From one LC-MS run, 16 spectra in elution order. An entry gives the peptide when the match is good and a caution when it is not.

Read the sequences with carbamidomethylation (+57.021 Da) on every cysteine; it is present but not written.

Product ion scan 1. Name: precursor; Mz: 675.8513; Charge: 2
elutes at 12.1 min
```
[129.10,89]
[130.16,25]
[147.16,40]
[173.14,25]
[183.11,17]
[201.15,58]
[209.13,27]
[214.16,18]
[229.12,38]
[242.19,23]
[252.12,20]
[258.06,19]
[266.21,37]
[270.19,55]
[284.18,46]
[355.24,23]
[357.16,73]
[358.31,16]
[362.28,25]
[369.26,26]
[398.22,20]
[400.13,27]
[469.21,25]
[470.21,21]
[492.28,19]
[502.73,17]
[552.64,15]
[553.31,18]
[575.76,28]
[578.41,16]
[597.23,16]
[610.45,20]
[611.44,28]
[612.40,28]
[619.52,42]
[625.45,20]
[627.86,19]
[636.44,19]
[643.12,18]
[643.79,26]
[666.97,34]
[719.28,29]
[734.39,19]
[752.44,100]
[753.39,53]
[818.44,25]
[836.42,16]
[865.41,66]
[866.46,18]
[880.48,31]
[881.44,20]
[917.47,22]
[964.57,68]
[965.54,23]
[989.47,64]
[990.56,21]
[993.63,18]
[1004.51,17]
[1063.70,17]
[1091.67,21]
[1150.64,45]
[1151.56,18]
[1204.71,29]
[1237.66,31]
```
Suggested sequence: LSSVVTQHDSKK with a sodium ion in place of a proton (+21.982 Da) (unlocalised) (prob. 90%)
Assignments: 147.16 y1, 362.28 y3, 636.44 y5, 865.41 y7, 964.57 y8, 1063.70 y9, 1150.64 y10, 575.76 y10^2, 1237.66 y11, 619.52 y11^2, 201.15 b2, 989.47 b9, 1204.71 b11, 129.10 y1-18, 183.11 b2-18, 270.19 b3-18, 369.26 b4-18, 173.14 a2, 666.97 parent-18^2, 866.46 y7 M+1, 965.54 y8 M+1, 990.56 b9 M+1, 1151.56 y10 M+1

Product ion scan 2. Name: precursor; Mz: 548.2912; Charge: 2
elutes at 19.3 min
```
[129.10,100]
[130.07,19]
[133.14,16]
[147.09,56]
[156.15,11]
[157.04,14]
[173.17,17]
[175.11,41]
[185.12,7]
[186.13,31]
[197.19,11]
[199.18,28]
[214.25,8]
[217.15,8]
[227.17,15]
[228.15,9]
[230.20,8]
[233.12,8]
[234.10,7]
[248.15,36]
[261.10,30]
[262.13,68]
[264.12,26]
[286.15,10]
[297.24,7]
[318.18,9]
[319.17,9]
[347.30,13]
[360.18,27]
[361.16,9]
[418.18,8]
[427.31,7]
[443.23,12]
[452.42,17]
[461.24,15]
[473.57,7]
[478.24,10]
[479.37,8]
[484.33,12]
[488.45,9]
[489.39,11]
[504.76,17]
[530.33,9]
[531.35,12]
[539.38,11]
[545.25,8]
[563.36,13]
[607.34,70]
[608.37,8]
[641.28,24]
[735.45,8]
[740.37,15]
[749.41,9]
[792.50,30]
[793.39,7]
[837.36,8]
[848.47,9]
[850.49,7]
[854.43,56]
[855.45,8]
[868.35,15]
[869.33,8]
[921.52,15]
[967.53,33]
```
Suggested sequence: KVQKEQADK + a sodium ion in place of a proton (+21.982 Da) (site open) (prob. 90%)
Assignments: 147.09 y1, 262.13 y2, 461.24 y4, 740.37 y6, 868.35 y7, 967.53 y8, 228.15 b2, 484.33 b4, 318.18 b5^2, 129.10 y1-18, 443.23 y4-18, 850.49 y7-18, 735.45 a6, 921.52 a8, 539.38 parent-18^2, 869.33 y7 M+1

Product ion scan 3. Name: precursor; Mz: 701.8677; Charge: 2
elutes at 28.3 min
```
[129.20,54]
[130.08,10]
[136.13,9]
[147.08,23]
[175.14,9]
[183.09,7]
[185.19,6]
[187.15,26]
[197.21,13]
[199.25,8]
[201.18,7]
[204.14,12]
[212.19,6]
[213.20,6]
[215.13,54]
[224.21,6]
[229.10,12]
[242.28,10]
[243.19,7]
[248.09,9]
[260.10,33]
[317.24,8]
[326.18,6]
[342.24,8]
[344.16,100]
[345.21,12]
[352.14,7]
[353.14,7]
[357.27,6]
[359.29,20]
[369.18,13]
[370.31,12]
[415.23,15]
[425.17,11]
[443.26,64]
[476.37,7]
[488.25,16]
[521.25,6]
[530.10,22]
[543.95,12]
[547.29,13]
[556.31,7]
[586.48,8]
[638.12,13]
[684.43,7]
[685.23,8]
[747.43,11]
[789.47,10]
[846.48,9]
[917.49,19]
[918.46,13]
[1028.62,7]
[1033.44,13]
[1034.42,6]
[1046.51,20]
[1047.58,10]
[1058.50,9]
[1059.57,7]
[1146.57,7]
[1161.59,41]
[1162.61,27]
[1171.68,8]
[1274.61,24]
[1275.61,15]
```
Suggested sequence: no reliable match

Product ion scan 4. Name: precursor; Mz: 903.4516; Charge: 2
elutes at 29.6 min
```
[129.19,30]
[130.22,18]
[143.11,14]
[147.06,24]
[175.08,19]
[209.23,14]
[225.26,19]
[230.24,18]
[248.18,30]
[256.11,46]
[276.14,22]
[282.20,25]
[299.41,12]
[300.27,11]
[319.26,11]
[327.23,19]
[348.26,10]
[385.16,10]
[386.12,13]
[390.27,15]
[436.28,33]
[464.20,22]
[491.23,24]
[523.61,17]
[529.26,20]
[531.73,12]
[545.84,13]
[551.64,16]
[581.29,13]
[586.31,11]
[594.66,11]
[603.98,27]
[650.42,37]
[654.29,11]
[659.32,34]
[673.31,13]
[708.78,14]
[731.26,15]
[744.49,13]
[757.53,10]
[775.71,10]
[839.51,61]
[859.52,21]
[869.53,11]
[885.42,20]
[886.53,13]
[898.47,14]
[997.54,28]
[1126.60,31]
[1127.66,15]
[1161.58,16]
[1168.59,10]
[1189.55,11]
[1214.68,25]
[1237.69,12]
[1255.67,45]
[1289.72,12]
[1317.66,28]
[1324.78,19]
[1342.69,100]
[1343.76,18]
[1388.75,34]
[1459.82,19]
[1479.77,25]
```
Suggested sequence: no confident match

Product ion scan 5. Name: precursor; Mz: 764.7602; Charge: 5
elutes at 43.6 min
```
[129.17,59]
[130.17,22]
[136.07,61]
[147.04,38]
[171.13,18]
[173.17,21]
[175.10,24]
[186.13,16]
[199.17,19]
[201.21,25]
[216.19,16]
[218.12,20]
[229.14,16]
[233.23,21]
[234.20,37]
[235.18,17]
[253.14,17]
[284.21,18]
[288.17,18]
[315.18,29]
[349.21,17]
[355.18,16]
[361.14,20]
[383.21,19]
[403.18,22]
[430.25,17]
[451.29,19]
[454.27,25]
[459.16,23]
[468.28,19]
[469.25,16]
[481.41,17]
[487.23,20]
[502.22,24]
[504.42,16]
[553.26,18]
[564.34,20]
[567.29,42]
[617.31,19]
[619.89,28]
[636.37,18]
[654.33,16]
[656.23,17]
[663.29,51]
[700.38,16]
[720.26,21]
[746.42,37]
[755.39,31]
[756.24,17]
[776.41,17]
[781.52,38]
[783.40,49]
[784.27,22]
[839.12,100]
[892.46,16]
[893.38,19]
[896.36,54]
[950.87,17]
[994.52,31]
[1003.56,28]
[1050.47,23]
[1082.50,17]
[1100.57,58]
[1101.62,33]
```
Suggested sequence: VVRPDSELGERPPEDNQSFQYDHEAFLGKEDSK via the M+1 peak (prob. 65%) / VVRPDSELGERPPEDN[+0.9840]QSFQYDHEAFLGKEDSK (prob. 10%)
Assignments for the leading candidate: 147.04 y1, 234.20 y2, 349.21 y3, 175.10 y3^2, 663.29 y6, 776.41 y7, 994.52 y9, 199.17 b2, 355.18 b3, 567.29 b5, 284.21 b5^2, 654.33 b6, 783.40 b7, 1082.50 b10, 619.89 b11^2, 781.52 b14^2, 839.12 b15^2, 1003.56 b18^2, 129.17 y1-18, 636.37 b6-18, 171.13 a2, 896.36 b8 or b16^2, 136.07 immonium Y, 784.27 b7 M+1

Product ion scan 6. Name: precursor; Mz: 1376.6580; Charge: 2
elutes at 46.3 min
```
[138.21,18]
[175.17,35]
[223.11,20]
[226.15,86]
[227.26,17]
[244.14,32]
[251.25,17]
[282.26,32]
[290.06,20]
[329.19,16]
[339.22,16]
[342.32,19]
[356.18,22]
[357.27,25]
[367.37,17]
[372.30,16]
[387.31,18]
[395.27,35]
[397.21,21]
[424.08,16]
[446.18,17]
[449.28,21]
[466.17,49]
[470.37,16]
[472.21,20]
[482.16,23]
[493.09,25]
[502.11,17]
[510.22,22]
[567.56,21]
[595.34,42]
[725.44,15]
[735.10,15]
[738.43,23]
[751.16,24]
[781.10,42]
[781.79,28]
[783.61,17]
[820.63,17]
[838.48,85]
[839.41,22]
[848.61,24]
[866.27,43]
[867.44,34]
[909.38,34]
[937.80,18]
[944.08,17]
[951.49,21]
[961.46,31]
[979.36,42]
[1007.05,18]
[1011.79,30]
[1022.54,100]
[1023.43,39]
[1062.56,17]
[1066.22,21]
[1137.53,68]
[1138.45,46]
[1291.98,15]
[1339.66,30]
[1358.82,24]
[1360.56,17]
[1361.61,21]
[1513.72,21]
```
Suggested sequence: GSVILDSGHLSTASSSDDLKGEEGSFR via the M+1 peak (prob. 99%)
Modifications: none
Bonds covered: 13 of 26
Assignments: 175.17 y1, 466.17 y4, 595.34 y5, 909.38 y8, 1022.54 y9, 1137.53 y10, 1339.66 y12, 1513.72 y14, 244.14 b3, 357.27 b4, 470.37 b5, 866.27 b9, 979.36 b10, 449.28 y4-17, 226.15 b3-18, 339.22 b4-18, 961.46 b10-18, 329.19 a4, 838.48 a9, 951.49 a10, 1023.43 y9 M+1, 1138.45 y10 M+1

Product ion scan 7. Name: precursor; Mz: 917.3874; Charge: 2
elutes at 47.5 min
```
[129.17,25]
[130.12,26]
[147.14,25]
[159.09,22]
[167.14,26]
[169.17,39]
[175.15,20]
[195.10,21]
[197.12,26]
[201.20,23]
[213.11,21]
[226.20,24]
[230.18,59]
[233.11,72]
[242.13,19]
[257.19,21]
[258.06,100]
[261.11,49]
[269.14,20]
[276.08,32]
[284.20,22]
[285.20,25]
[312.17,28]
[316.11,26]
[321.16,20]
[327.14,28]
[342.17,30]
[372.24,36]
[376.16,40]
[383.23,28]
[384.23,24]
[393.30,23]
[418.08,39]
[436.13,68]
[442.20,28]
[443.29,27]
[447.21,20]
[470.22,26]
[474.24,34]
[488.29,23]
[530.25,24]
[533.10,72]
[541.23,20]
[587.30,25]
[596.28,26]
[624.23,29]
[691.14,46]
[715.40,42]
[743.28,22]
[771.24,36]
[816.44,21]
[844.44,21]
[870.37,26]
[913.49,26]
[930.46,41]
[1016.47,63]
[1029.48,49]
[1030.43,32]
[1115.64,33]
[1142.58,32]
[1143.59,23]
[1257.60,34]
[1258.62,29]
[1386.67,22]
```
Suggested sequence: PCCDWVGDEGAGHFVK (prob. 99%)
Modifications: only the fixed ones
Bonds covered: 11 of 15
Assignments: 147.14 y1, 393.30 y3, 530.25 y4, 587.30 y5, 715.40 y7, 844.44 y8, 1016.47 y10, 1115.64 y11, 258.06 b2, 418.08 b3, 533.10 b4, 129.17 y1-18, 130.12 y1-17, 376.16 y3-17, 230.18 a2, 159.09 immonium W

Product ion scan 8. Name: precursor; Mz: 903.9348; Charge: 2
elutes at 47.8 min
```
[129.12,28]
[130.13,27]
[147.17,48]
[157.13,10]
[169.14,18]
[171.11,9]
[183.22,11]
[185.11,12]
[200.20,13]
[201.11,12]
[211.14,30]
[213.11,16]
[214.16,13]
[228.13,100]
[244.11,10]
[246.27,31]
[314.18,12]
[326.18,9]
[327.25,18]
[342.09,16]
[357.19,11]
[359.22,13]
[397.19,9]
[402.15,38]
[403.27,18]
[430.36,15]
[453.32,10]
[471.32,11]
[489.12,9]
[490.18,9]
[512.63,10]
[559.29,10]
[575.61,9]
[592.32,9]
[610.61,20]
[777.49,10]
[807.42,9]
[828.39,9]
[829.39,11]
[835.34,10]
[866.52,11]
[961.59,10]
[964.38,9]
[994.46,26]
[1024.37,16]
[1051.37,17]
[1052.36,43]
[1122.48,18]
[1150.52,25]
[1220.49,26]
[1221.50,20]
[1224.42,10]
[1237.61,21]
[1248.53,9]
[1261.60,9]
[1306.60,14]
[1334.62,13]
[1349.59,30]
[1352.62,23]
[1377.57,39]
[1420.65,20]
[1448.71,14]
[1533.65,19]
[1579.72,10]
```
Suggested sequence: VQVQDNEGCPVEALVK with a sodium ion in place of a proton (+21.982 Da) (unlocalised) (prob. 90%)
Assignments: 147.17 y1, 246.27 y2, 359.22 y3, 430.36 y4, 559.29 y5, 1237.61 y11, 1352.62 y12, 1579.72 y14, 228.13 b2, 327.25 b3, 835.34 b7, 1052.36 b9, 1248.53 b11, 1377.57 b12, 1448.71 b13, 129.12 y1-18, 1334.62 y12-18, 211.14 b2-17, 200.20 a2, 807.42 a7, 1349.59 a12, 1420.65 a13

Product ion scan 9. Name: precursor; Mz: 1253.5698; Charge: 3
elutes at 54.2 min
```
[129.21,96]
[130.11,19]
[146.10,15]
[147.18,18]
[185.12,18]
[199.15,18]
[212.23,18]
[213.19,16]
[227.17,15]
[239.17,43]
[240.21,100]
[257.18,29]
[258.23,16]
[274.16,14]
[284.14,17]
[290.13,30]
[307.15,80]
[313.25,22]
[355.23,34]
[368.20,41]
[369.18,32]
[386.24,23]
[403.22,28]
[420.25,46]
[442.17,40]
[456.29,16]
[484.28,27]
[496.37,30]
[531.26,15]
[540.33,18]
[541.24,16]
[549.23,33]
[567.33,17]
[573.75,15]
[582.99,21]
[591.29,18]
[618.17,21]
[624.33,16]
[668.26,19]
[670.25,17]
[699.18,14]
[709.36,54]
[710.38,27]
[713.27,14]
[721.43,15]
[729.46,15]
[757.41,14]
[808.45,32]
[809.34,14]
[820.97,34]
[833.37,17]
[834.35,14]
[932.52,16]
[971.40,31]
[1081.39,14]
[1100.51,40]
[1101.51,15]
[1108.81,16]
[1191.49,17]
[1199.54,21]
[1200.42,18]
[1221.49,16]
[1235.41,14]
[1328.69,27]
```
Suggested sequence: QQEKPEGAETTAATTN[+0.9840]GSLSDPSKEVEYVCELCK via the M+1 peak (prob. 90%)
Modifications: deamidation on N16
Bonds covered: 13 of 33
Assignments: 147.18 y1, 307.15 y2, 420.25 y3, 549.23 y4, 709.36 y5, 355.23 y5^2, 808.45 y6, 971.40 y7, 1100.51 y8, 1199.54 y9, 1328.69 y10, 820.97 y13^2, 257.18 b2, 386.24 b3, 290.13 y2-17, 403.22 y3-17, 531.26 y4-18, 239.17 b2-18, 368.20 b3-18, 496.37 b4-18, 129.21 y1-18 or b2^2, 710.38 y5 M+1, 809.34 y6 M+1, 1101.51 y8 M+1, 1200.42 y9 M+1

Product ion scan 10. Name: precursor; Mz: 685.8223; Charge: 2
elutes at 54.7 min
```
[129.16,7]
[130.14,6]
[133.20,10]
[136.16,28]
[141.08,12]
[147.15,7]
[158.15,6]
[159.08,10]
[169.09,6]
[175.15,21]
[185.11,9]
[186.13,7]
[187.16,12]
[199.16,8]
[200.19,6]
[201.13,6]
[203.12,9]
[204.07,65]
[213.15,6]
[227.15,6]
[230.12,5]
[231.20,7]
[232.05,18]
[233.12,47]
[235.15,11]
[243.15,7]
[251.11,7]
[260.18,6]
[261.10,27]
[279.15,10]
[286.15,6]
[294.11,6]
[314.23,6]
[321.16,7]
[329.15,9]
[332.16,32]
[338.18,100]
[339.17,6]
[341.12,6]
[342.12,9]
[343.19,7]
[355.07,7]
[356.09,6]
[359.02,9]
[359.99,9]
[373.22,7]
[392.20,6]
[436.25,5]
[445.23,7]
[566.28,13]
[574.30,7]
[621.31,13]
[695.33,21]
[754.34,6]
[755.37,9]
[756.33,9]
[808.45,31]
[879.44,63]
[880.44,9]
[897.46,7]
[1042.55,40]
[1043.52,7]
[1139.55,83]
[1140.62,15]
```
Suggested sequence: CAPYALELDYR (prob. 99%)
Modifications: only the fixed ones
Bonds covered: 8 of 10
Assignments: 175.15 y1, 338.18 y2, 566.28 y4, 695.33 y5, 808.45 y6, 879.44 y7, 1042.55 y8, 1139.55 y9, 232.05 b2, 329.15 b3, 158.15 y1-17, 321.16 y2-17, 436.25 y3-17, 204.07 a2, 136.16 immonium Y, 880.44 y7 M+1, 1043.52 y8 M+1, 1140.62 y9 M+1

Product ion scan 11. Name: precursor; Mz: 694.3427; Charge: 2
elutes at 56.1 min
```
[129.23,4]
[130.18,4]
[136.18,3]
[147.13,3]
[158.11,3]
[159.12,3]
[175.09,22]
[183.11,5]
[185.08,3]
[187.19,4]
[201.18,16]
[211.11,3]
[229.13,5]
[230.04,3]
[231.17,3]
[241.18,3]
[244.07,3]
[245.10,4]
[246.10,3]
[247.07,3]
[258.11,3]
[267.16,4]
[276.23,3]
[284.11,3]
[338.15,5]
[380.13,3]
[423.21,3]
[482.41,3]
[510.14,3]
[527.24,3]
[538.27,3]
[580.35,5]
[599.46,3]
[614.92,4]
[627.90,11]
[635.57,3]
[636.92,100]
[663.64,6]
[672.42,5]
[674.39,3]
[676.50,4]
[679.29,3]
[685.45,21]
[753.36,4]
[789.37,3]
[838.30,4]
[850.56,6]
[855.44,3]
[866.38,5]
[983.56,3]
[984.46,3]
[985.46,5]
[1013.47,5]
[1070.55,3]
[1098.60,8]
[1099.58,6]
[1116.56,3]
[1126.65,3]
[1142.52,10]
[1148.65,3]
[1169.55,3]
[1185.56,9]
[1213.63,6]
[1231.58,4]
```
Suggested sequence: DLGTESQIFISR, carrying a sodium ion in place of a proton (+21.982 Da) at an undetermined site (prob. 90%)
Assignments: 175.09 y1, 850.56 y7, 580.35 y10^2, 636.92 y11^2, 229.13 b2, 538.27 b5, 753.36 b7, 866.38 b8, 1013.47 b9, 1126.65 b10, 1213.63 b11, 158.11 y1-17, 244.07 y2-18, 245.10 y2-17, 983.56 y8-18, 984.46 y8-17, 1142.52 y10-17, 627.90 y11-18^2, 211.11 b2-18, 201.18 a2, 258.11 a3, 510.14 a5, 985.46 a9, 1098.60 a10, 1185.56 a11, 685.45 parent-18^2

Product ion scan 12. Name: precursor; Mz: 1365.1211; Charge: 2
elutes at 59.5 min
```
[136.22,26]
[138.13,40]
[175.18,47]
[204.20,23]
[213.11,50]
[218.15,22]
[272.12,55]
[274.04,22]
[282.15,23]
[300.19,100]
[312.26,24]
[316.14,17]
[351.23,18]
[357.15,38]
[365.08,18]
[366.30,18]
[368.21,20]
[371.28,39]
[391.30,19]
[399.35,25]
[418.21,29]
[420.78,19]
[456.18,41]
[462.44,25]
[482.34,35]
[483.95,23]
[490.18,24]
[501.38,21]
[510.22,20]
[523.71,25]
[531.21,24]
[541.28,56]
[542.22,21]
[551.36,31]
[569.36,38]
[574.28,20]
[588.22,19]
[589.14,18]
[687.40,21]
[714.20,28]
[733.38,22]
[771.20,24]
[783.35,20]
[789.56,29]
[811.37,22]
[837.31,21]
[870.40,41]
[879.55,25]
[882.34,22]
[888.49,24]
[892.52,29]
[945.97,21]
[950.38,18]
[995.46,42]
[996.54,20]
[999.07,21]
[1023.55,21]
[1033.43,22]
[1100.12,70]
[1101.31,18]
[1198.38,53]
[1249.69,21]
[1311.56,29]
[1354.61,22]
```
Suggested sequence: SPDVGLYGVIPECGETYHSDLAEAK and a sodium ion in place of a proton (+21.982 Da), position not fixed by the fragments (prob. 90%)
Assignments: 218.15 y2, 418.21 y4, 531.21 y5, 733.38 y7, 870.40 y8, 1033.43 y9, 300.19 b3, 399.35 b4, 456.18 b5, 569.36 b6, 789.56 b8, 888.49 b9, 1249.69 b12, 1100.12 b20^2, 282.15 b3-18, 551.36 b6-18, 714.20 b7-18, 771.20 b8-18, 272.12 a3, 371.28 a4, 541.28 a6, 136.22 immonium Y

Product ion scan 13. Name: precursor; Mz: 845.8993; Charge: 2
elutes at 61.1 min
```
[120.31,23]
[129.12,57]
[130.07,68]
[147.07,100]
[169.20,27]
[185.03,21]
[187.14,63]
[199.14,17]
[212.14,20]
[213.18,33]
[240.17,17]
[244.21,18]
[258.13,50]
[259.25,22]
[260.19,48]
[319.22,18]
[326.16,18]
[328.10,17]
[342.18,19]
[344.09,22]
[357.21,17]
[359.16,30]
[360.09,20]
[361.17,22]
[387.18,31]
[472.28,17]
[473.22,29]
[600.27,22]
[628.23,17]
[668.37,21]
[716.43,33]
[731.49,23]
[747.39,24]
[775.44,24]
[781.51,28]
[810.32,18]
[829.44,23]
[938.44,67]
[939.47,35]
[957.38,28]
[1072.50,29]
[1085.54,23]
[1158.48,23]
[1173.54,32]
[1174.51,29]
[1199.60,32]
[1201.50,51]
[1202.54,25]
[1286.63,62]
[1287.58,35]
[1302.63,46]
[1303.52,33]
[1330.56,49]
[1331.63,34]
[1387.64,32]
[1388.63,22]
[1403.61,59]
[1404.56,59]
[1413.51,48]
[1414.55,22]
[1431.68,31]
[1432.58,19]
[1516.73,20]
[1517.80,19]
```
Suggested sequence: no peptide assigned

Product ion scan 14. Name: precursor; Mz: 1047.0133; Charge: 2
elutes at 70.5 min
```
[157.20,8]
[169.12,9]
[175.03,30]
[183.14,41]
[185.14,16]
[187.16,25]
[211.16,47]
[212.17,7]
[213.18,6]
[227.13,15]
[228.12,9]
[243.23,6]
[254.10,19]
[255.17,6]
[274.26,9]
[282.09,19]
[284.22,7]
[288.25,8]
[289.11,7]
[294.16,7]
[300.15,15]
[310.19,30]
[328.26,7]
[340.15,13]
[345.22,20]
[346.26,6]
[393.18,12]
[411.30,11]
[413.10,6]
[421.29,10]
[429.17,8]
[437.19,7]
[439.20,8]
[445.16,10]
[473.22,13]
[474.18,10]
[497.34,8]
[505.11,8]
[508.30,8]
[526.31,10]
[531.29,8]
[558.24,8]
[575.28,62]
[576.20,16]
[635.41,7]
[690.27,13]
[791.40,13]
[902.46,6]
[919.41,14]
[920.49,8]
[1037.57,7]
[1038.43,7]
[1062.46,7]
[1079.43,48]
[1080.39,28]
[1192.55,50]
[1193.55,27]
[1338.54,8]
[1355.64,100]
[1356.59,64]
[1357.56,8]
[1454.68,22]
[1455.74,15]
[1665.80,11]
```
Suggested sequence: EGIEPLVYLCQTDTEAVR (prob. 99%)
Modifications: only the fixed ones
Bonds covered: 15 of 17
Assignments: 175.03 y1, 274.26 y2, 345.22 y3, 575.28 y5, 690.27 y6, 791.40 y7, 919.41 y8, 1079.43 y9, 1192.55 y10, 1355.64 y11, 1454.68 y12, 187.16 b2, 300.15 b3, 429.17 b4, 526.31 b5, 157.20 y1-18, 328.26 y3-17, 558.24 y5-17, 902.46 y8-17, 1062.46 y9-17, 531.29 y9-18^2, 1338.54 y11-17, 169.12 b2-18, 282.09 b3-18, 411.30 b4-18, 508.30 b5-18, 576.20 y5 M+1, 920.49 y8 M+1, 1080.39 y9 M+1, 1193.55 y10 M+1, 1356.59 y11 M+1, 1455.74 y12 M+1

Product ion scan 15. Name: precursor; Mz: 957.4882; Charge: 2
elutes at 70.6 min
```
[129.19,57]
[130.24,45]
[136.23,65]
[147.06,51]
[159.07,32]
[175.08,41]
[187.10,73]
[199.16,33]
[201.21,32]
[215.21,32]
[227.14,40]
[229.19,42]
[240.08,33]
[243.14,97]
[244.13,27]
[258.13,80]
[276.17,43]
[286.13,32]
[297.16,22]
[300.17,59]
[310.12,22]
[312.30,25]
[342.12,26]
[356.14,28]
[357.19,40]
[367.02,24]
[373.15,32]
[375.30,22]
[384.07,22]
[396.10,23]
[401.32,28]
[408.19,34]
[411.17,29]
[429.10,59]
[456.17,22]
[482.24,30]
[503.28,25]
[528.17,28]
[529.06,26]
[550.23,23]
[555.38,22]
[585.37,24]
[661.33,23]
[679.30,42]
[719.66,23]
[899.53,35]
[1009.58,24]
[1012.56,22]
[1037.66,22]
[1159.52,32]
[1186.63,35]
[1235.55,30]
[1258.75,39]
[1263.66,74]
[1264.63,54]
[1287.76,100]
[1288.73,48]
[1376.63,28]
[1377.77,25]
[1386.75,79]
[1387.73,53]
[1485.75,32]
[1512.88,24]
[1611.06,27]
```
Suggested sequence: GEIEVVTSSLPELYVEK with a sodium ion in place of a proton (+21.982 Da); the site is not settled (prob. 90%)
Assignments: 147.06 y1, 276.17 y2, 375.30 y3, 899.53 y7, 1012.56 y8, 550.23 y9^2, 1186.63 y10, 1287.76 y11, 1386.75 y12, 1485.75 y13, 187.10 b2, 300.17 b3, 429.10 b4, 528.17 b5, 1263.66 b12, 1376.63 b13, 129.19 y1-18, 411.17 b4-18, 159.07 a2, 401.32 a4, 136.23 immonium Y, 1264.63 b12 M+1, 1288.73 y11 M+1, 1377.77 b13 M+1, 1387.73 y12 M+1

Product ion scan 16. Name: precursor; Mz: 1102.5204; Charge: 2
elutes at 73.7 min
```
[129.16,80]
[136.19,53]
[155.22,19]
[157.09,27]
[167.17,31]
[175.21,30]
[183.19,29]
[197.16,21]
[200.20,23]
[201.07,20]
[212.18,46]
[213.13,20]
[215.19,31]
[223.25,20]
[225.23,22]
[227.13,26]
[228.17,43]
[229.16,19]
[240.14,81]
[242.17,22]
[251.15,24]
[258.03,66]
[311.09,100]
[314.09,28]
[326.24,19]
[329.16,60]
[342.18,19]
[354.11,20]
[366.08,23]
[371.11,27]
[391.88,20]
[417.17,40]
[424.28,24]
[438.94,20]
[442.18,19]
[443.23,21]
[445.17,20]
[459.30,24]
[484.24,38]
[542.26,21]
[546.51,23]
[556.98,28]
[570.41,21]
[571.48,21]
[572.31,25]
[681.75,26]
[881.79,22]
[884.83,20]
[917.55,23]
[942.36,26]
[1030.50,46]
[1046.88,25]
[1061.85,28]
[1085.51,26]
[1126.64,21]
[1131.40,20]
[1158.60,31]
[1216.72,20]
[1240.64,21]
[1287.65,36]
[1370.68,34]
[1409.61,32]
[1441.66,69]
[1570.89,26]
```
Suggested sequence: EQALQEAM[+15.9949]EQLEQ[+0.9840]LELER (prob. 95%)
Modifications: oxidation on M8 and deamidation on Q13
Bonds covered: 9 of 17
Assignments: 175.21 y1, 417.17 y3, 1030.50 y8, 1158.60 y9, 1287.65 y10, 258.03 b2, 329.16 b3, 442.18 b4, 570.41 b5, 157.09 y1-18, 240.14 b2-18, 311.09 b3-18, 424.28 b4-18, 542.26 a5, 917.55 y7 or b8

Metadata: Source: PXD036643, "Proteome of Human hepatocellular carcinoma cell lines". The analysed material came from Homo sapiens. Recorded for this sample: run type: fraction series; strain: HCCLM3; material: cultured cells; health: hepatocellular carcinoma; medium: DMEM with 10% fetal bovine serum; extract: whole-cell lysate tryptic peptides, high-pH reversed-phase fractionated; fraction: 3. Enzyme: trypsin. Acquisition details: instrument Q Exactive HF, fragmentation HCD. Low-resolution MS/MS; allow 0.5 m/z on fragment masses.